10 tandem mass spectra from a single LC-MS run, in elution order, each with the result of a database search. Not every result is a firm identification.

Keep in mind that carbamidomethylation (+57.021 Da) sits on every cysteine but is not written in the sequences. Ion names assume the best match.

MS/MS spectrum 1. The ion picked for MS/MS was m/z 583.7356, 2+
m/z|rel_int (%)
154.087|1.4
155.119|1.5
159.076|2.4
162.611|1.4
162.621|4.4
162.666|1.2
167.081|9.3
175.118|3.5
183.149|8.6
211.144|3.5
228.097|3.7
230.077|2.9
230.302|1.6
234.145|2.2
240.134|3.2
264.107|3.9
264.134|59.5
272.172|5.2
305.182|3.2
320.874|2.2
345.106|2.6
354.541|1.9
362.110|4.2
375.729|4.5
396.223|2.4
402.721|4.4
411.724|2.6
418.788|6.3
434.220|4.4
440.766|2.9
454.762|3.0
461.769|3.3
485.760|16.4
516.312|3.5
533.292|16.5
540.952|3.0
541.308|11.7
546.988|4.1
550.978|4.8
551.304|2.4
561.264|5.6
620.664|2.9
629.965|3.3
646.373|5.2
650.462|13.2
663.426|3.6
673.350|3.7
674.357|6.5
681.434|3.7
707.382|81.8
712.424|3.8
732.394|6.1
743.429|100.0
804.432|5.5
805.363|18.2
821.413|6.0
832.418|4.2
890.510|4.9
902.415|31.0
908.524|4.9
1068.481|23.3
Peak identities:
ion	m/z
y1	175.118
y2	272.172
y5	541.308
y7	805.363
y8	902.415
b3	362.110
y7-H3PO4	707.382
y8-H3PO4	804.432
y8-H3PO4++	402.721
b2-H3PO4	167.081
b3-H3PO4	264.134
Possible sequences: {"S[+79.9663]PPPS[+79.9663]PTAPR": "99%"}
Mods: phosphorylation on S1 and phosphorylation on S5 | Precursor mass error: -0.3 ppm | Cleavages seen: 5 of 9 | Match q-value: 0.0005

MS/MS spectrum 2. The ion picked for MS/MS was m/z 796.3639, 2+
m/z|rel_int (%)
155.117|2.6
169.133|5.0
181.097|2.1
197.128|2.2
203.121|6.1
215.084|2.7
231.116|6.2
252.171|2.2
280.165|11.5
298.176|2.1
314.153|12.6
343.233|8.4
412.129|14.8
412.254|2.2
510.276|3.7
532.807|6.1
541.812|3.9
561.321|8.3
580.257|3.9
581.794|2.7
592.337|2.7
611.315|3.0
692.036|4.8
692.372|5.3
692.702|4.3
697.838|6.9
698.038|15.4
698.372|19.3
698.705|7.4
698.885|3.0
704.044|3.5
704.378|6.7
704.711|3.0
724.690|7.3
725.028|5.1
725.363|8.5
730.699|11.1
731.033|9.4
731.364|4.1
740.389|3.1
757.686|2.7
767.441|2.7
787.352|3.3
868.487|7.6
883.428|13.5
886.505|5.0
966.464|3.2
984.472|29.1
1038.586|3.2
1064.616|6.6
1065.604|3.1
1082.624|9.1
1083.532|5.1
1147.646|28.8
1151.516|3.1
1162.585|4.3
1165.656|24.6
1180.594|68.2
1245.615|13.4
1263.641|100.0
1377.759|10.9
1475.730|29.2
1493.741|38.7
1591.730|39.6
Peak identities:
ion	m/z
y3	343.233
y8	883.428
y9	984.472
y10	1083.532
y11	1180.594
b2	231.116
b3	412.129
y4-H3PO4	412.254
y9-H3PO4	886.505
y9-H2O	966.464
y11-H3PO4	1082.624
y11-H2O	1162.585
y11-H3PO4++	541.812
y11-H2O++	581.794
y12-H3PO4	1263.641
y13-H3PO4++	697.838
b3-H3PO4	314.153
b5-H3PO4	510.276
b6-H3PO4	611.315
b11-H3PO4	1151.516
a2	203.121
precursor-H2O++	787.352
int PV-CO	169.133
int PV	197.128
int PVT-H2O	280.165
int PVT	298.176
Possible sequences: {"VMT[+79.9663]PVTSGKTS[+79.9663]PVK": "85%", "VMT[+79.9663]PVTSGKT[+79.9663]SPVK": "15%"}
Mods: phosphorylation on T3 and phosphorylation on S11 | Precursor mass error: +0.2 ppm | Cleavages seen: 6 of 13

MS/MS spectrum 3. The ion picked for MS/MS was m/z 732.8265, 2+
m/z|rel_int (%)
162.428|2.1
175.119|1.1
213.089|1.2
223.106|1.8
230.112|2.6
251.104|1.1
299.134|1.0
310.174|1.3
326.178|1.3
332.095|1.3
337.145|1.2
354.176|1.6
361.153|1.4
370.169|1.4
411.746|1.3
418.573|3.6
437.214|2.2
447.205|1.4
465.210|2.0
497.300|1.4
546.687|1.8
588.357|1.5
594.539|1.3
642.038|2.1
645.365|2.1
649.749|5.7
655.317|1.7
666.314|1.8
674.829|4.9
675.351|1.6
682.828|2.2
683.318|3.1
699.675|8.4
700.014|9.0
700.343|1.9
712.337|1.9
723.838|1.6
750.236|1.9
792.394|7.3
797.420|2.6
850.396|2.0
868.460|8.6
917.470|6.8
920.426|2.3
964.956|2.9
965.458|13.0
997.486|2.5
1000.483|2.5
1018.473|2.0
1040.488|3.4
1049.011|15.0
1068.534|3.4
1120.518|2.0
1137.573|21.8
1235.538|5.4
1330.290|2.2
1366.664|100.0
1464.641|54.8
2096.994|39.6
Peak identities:
ion	m/z
y2	310.174
y6	797.420
y7	868.460
y8	997.486
y9	1068.534
y10	1235.538
b2	230.112
y5-H2O	666.314
b2-NH3	213.089
b3-H3PO4	299.134
b4-H3PO4	370.169
precursor	1464.641
Possible sequences: {"TQS[+79.9663]AEAIMDKYK": "90%"}
Mods: phosphorylation on S3 | Precursor mass error: +1.2 ppm | Cleavages seen: 6 of 11 | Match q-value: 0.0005

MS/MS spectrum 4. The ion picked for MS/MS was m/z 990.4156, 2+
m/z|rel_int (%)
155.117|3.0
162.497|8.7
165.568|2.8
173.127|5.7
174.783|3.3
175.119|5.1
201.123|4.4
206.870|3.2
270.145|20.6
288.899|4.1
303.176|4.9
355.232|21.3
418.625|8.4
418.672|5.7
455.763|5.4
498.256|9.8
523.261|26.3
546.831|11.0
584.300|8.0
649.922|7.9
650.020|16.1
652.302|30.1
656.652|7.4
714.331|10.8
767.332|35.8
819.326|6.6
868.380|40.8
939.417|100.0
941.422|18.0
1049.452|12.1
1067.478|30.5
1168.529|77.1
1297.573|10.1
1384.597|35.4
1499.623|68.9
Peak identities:
ion	m/z
y1	175.119
y2	303.176
y4	523.261
y5	652.302
y6	767.332
y7	868.380
y8	939.417
y9	1067.478
y10	1168.529
y11	1297.573
y12	1384.597
y13	1499.623
b2	201.123
b3-H3PO4	270.145
b5-H3PO4	498.256
b7-H3PO4	714.331
a2	173.127
precursor-H3PO4++	941.422
Possible sequences: {"SLS[+79.9663]IDSETQATDEGYQR": "90%", "S[+79.9663]LSIDSETQATDEGYQR": "10%"}
Mods: phosphorylation on S3 | Precursor mass error: +0.5 ppm | Cleavages seen: 13 of 16 | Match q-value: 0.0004

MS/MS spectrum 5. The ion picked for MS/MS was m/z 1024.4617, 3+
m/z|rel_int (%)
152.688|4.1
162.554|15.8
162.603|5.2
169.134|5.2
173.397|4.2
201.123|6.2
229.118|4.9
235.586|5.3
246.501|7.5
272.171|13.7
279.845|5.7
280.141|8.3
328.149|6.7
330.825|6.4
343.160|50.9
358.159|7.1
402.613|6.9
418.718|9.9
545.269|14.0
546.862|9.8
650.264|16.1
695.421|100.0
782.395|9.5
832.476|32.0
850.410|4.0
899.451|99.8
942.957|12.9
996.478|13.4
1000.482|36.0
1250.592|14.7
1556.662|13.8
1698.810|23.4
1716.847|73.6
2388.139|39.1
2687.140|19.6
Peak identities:
ion	m/z
y2	272.171
y6	695.421
y7	832.476
y16	1716.847
b3	343.160
b25	2687.140
y16-NH3++	850.410
y19-H3PO4++	1000.482
int DL-CO	201.123
int DL	229.118
int DLE	358.159
Possible sequences: {"INDLEGGQM[+15.9949]DVS[+79.9663]PGQTADESVHPVNIPR": "85%"}
Mods: oxidation on M9 and phosphorylation on S12 | Precursor mass error: -2.3 ppm | Cleavages seen: 6 of 27 | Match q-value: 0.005

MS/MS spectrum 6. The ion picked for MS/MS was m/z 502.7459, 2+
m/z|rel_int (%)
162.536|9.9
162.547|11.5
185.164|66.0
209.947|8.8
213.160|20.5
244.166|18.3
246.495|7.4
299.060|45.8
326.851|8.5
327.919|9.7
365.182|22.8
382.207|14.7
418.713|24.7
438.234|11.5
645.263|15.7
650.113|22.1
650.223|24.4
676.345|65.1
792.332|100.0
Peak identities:
ion	m/z
y2	244.166
y5	645.263
y6	792.332
b2	213.160
a2	185.164
Possible sequences: {"VLFFSS[+79.9663]PK": "75%", "VLFFS[+79.9663]SPK": "15%"}

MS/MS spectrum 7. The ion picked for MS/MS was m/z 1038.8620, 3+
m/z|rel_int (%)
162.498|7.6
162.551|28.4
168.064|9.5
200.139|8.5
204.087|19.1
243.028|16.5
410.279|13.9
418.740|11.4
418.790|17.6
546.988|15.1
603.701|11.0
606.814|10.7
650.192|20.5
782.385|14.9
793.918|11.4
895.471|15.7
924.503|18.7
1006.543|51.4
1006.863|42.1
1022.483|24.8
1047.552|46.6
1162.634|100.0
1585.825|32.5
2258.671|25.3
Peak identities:
ion	m/z
y8	782.385
y9	895.471
y12	1162.634
b2	200.139
b9	1022.483
y17-H3PO4	1585.825
b9-H3PO4	924.503
Possible sequences: {"KASIS[+79.9663]ELNVPIAKS[+79.9663]PSAVGPILTSSSATTK": "20%", "KAS[+79.9663]ISELNVPIAKS[+79.9663]PSAVGPILTSSSATTK": "20%", "KASIS[+79.9663]ELNVPIAKSPS[+79.9663]AVGPILTSSSATTK": "10%", "KAS[+79.9663]ISELNVPIAKSPS[+79.9663]AVGPILTSSSATTK": "10%"}

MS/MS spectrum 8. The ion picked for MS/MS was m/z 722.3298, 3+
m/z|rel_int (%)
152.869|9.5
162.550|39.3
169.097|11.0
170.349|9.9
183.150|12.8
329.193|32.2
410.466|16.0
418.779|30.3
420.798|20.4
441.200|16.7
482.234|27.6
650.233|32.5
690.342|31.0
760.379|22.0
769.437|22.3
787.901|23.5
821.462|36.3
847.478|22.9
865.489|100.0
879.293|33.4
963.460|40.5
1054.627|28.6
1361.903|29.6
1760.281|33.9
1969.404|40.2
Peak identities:
ion	m/z
y3	329.193
y9	963.460
y9++	482.234
b7	879.293
y9-H3PO4	865.489
Possible sequences: {"DQCAQM[+15.9949]EPLLPAVVTS[+79.9663]PGR": "40%", "DQCAQM[+15.9949]EPLLPAVVT[+79.9663]SPGR": "20%"}

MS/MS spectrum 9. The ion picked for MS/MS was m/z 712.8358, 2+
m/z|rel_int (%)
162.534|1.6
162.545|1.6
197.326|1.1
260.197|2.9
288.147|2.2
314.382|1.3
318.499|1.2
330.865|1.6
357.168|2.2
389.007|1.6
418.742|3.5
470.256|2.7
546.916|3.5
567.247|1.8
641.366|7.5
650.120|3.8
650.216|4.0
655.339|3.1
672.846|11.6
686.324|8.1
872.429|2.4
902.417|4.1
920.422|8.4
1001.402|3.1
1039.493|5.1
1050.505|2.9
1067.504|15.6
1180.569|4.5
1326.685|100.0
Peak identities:
ion	m/z
y2	260.197
y5	641.366
b2	288.147
b3-H3PO4	357.168
b4-H3PO4	470.256
b6-H3PO4	686.324
b8-H3PO4	920.422
b9-H3PO4	1067.504
b10-H3PO4	1180.569
Possible sequences: {"RMS[+79.9663]LTDFSFIK": "85%", "RMSLT[+79.9663]DFSFIK": "10%"}
Mods: phosphorylation on S3 | Precursor mass error: -0.0 ppm | Cleavages seen: 3 of 10

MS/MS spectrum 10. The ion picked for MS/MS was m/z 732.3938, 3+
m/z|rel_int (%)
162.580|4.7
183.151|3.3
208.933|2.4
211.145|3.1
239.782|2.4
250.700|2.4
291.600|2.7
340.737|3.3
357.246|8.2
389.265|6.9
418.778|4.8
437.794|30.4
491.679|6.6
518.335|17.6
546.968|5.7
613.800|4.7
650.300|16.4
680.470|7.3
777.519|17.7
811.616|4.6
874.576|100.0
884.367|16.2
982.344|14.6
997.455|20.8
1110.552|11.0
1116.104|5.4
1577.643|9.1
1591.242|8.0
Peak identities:
ion	m/z
y3	357.246
y6	680.470
y6++	340.737
y7	777.519
y7++	389.265
y8	874.576
y8++	437.794
b9	982.344
b9-H3PO4	884.367
b10-H3PO4	997.455
b11-H3PO4	1110.552
int LP	211.145
int PPPII	518.335
Possible sequences: {"T[+79.9663]GSLDGQNELLLPPPIIPLK": "55%", "TGS[+79.9663]LDGQNELLLPPPIIPLK": "35%"}

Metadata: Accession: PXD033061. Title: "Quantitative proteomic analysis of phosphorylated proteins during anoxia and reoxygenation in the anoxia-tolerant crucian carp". The origin of the sample is Carassius carassius. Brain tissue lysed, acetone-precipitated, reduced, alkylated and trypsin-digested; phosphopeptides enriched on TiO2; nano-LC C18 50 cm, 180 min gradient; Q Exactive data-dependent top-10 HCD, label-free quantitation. Sample details: material: brain; extract: phosphopeptides (TiO2 enrichment). The enzyme used for digestion was trypsin. Measured on Q Exactive.